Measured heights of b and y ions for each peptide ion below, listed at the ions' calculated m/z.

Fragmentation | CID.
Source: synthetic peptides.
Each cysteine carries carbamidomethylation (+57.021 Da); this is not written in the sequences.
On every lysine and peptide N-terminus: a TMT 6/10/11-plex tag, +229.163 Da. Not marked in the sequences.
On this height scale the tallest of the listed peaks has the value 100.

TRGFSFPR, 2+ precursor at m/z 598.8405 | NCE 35
1) 175.119 | 22 (y1)
2) 272.172 | 44 (y2)
3) 419.240 | 22 (y3)
4) 433.735 | 44 (y7²⁺)
5) 463.258 | 44 (b6²⁺)
6) 487.319 | 56 (b2)
7) 511.785 | 67 (b7²⁺)
8) 653.341 | 11 (y5)
9) 691.409 | 11 (b4)
10) 710.362 | 100 (y6)
11) 778.441 | 22 (b5)
12) 866.463 | 11 (y7)
13) 925.509 | 67 (b6)
14) 1022.562 | 78 (b7)

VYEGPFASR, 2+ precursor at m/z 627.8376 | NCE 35
1) 262.151 | 3 (y2)
2) 317.669 | 1 (y6²⁺)
3) 329.239 | 41 (b1)
4) 333.188 | 2 (y3)
5) 463.722 | 1 (y8²⁺)
6) 480.257 | 3 (y4)
7) 492.302 | 29 (b2)
8) 577.309 | 40 (y5)
9) 621.345 | 66 (b3)
10) 634.331 | 84 (y6)
11) 678.366 | 44 (b4)
12) 763.373 | 23 (y7)
13) 775.419 | 3 (b5)
14) 922.487 | 31 (b6)
15) 926.437 | 100 (y8)
16) 993.524 | 35 (b7)
17) 1080.556 | 28 (b8)

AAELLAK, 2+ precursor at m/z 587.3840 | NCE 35
1) 301.207 | 48 (b1)
2) 372.244 | 32 (b2)
3) 376.276 | 69 (y1)
4) 401.765 | 5 (y5²⁺)
5) 447.313 | 88 (y2)
6) 501.287 | 100 (b3)
7) 560.397 | 76 (y3)
8) 614.371 | 69 (b4)
9) 673.481 | 74 (y4)
10) 727.455 | 65 (b5)
11) 798.492 | 44 (b6)
12) 802.524 | 59 (y5)
13) 873.561 | 61 (y6)

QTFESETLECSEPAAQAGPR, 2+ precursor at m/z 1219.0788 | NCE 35
1) 358.229 | 8 (b1)
2) 400.230 | 5 (y4)
3) 459.276 | 3 (b2)
4) 492.249 | 2 (y10²⁺)
5) 528.289 | 8 (y5)
6) 572.264 | 2 (y11²⁺)
7) 599.326 | 10 (y6)
8) 606.345 | 14 (b3)
9) 670.363 | 5 (y7)
10) 735.387 | 27 (b4)
11) 743.851 | 2 (y14²⁺)
12) 767.416 | 96 (y8)
13) 822.419 | 8 (b5)
14) 851.889 | 1 (y16²⁺)
15) 896.458 | 12 (y9)
16) 951.462 | 49 (b6)
17) 983.490 | 29 (y10)
18) 989.944 | 8 (y18²⁺)
19) 1040.468 | 2 (y19²⁺)
20) 1052.510 | 32 (b7)
21) 1143.521 | 54 (y11)
22) 1165.594 | 100 (b8)
23) 1272.564 | 53 (y12)
24) 1294.636 | 47 (b9)
25) 1385.648 | 16 (y13)
26) 1454.667 | 12 (b10)
27) 1486.695 | 54 (y14)
28) 1541.699 | 14 (b11)
29) 1615.738 | 10 (y15)
30) 1670.742 | 42 (b12)
31) 1702.770 | 50 (y16)
32) 1767.794 | 2 (b13)
33) 1831.813 | 15 (y17)
34) 1838.832 | 11 (b14)
35) 1909.869 | 5 (b15)
36) 1978.881 | 9 (y18)

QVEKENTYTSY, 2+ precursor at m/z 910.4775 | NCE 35
1) 358.229 | 14 (b1)
2) 457.297 | 8 (b2)
3) 536.824 | 21 (b5²⁺)
4) 586.340 | 18 (b3)
5) 593.845 | 34 (b6²⁺)
6) 644.369 | 55 (b7²⁺)
7) 725.901 | 89 (b8²⁺)
8) 776.425 | 100 (b9²⁺)
9) 819.941 | 38 (b10²⁺)
10) 877.357 | 4 (y7)
11) 943.598 | 6 (b4)
12) 1072.640 | 10 (b5)
13) 1186.683 | 7 (b6)
14) 1234.615 | 17 (y8)
15) 1287.731 | 5 (b7)
16) 1363.658 | 10 (y9)
17) 1450.794 | 3 (b8)
18) 1462.726 | 13 (y10)

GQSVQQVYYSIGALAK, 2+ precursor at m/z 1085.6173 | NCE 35
1) 376.276 | 37 (y1)
2) 415.250 | 13 (b2)
3) 447.313 | 39 (y2)
4) 502.282 | 25 (b3)
5) 560.397 | 33 (y3)
6) 601.351 | 34 (b4)
7) 631.434 | 15 (y4)
8) 688.456 | 72 (y5)
9) 729.409 | 45 (b5)
10) 801.540 | 28 (y6)
11) 834.980 | 8 (y13²⁺)
12) 857.468 | 89 (b6)
13) 878.496 | 1 (y14²⁺)
14) 888.572 | 66 (y7)
15) 956.536 | 100 (b7)
16) 1051.635 | 55 (y8)
17) 1119.600 | 52 (b8)
18) 1214.698 | 91 (y9)
19) 1282.663 | 45 (b9)
20) 1313.767 | 33 (y10)
21) 1369.695 | 23 (b10)
22) 1441.825 | 23 (y11)
23) 1482.779 | 15 (b11)
24) 1539.800 | 13 (b12)
25) 1569.884 | 28 (y12)
26) 1610.838 | 16 (b13)
27) 1668.952 | 6 (y13)
28) 1723.922 | 17 (b14)
29) 1755.984 | 7 (y14)
30) 1794.959 | 14 (b15)
31) 1884.043 | 1 (y15)

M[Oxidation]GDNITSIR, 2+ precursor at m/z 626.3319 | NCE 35
1) 288.203 | 3 (y2)
2) 375.235 | 6 (y3)
3) 377.206 | 6 (b1)
4) 434.227 | 1 (b2)
5) 476.283 | 6 (y4)
6) 549.254 | 50 (b3)
7) 589.367 | 4 (y5)
8) 663.297 | 5 (b4)
9) 703.410 | 100 (y6)
10) 776.381 | 7 (b5)
11) 818.437 | 3 (y7)
12) 875.458 | 13 (y8)
13) 877.429 | 13 (b6)
14) 964.461 | 6 (b7)
15) 1077.545 | 10 (b8)

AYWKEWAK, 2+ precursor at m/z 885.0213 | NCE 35
1) 301.207 | 20 (b1)
2) 376.276 | 66 (y1)
3) 447.313 | 36 (y2)
4) 464.271 | 35 (b2)
5) 504.308 | 5 (b4²⁺)
6) 560.350 | 16 (y5²⁺)
7) 568.829 | 32 (b5²⁺)
8) 633.392 | 93 (y3)
9) 650.350 | 33 (b3)
10) 653.390 | 29 (y6²⁺)
11) 661.869 | 27 (b6²⁺)
12) 697.387 | 36 (b7²⁺)
13) 734.921 | 100 (y7²⁺)
14) 762.435 | 72 (y4)
15) 1007.608 | 50 (b4)
16) 1119.693 | 48 (y5)
17) 1136.651 | 89 (b5)
18) 1305.772 | 45 (y6)
19) 1322.730 | 33 (b6)
20) 1393.767 | 47 (b7)
21) 1468.835 | 35 (y7)

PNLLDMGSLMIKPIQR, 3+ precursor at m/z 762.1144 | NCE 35
1) 435.790 | 4 (y5²⁺)
2) 441.266 | 12 (b2)
3) 492.332 | 100 (y6²⁺)
4) 513.314 | 44 (y4)
5) 554.350 | 20 (b3)
6) 557.852 | 20 (y7²⁺)
7) 614.394 | 12 (y8²⁺)
8) 657.910 | 20 (y9²⁺)
9) 667.434 | 28 (b4)
10) 686.421 | 12 (y10²⁺)
11) 751.941 | 64 (y11²⁺)
12) 782.461 | 88 (b5)
13) 809.455 | 20 (y12²⁺)
14) 865.997 | 16 (y13²⁺)
15) 870.572 | 36 (y5)
16) 886.514 | 88 (b12²⁺)
17) 913.501 | 12 (b6)
18) 922.539 | 12 (y14²⁺)
19) 935.041 | 8 (b13²⁺)
20) 970.523 | 16 (b7)
21) 979.560 | 60 (y15²⁺)
22) 983.656 | 24 (y6)
23) 991.583 | 20 (b14²⁺)
24) 1055.612 | 56 (b15²⁺)
25) 1057.555 | 20 (b8)
26) 1114.697 | 16 (y7)
27) 1170.639 | 8 (b9)
28) 1301.679 | 8 (b10)
29) 1371.834 | 4 (y10)
30) 1414.764 | 4 (b11)

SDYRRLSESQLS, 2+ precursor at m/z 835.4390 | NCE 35
1) 317.202 | 6 (b1)
2) 432.229 | 63 (b2)
3) 510.793 | 4 (b6²⁺)
4) 538.296 | 6 (y9²⁺)
5) 554.309 | 6 (b7²⁺)
6) 563.267 | 4 (y5)
7) 595.292 | 4 (b3)
8) 618.830 | 48 (b8²⁺)
9) 619.828 | 69 (y10²⁺)
10) 650.299 | 2 (y6)
11) 662.346 | 4 (b9²⁺)
12) 677.341 | 9 (y11²⁺)
13) 726.376 | 44 (b10²⁺)
14) 751.394 | 20 (b4)
15) 763.383 | 4 (y7)
16) 782.918 | 100 (b11²⁺)
17) 907.495 | 6 (b5)
18) 919.484 | 15 (y8)
19) 1020.579 | 2 (b6)
20) 1238.649 | 50 (y10)
21) 1353.676 | 4 (y11)
22) 1451.744 | 2 (b10)

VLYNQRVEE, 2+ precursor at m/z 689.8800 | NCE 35
1) 277.103 | 2 (y2)
2) 329.239 | 42 (b1)
3) 376.171 | 2 (y3)
4) 442.323 | 44 (b2)
5) 502.298 | 71 (b6²⁺)
6) 532.273 | 6 (y4)
7) 551.832 | 16 (b7²⁺)
8) 605.386 | 35 (b3)
9) 616.353 | 100 (b8²⁺)
10) 660.331 | 11 (y5)
11) 719.429 | 23 (b4)
12) 774.374 | 19 (y6)
13) 847.488 | 15 (b5)
14) 937.437 | 44 (y7)
15) 1003.589 | 2 (b6)
16) 1050.521 | 85 (y8)